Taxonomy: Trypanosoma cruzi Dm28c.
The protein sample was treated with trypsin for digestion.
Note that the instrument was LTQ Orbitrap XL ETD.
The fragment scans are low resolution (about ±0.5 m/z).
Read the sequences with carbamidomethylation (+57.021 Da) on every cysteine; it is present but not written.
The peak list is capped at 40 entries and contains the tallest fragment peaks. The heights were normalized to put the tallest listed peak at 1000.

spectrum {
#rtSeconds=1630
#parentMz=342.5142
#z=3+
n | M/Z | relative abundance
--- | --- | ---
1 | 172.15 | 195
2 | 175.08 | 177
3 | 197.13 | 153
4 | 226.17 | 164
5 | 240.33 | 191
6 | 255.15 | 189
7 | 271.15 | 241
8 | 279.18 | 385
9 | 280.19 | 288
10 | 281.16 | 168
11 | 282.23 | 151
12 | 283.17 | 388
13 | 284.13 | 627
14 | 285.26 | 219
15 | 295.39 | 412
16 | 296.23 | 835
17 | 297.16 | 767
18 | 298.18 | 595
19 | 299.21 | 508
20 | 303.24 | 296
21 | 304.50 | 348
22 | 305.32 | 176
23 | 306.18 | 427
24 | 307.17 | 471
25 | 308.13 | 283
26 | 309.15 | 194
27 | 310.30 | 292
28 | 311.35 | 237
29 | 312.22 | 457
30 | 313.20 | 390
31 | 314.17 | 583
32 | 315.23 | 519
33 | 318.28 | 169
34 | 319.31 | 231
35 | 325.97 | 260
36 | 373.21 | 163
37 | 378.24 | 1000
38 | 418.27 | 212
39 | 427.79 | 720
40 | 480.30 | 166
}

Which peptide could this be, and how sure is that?
  GNVFQPHAR (0.98)

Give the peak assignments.
y_1 (175.08) | y_4 (480.30) | y_6 2+ (378.24) | y_7 2+ (427.79) | b_2 (172.15) | b_3 (271.15) | b_4 (418.27)

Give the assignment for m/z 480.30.
That peak, m/z 480.30, is y_4: the last 4 residues (PHAR), charge 1+.

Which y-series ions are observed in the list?
y1, y4, y6 and y7.

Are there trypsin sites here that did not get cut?
No.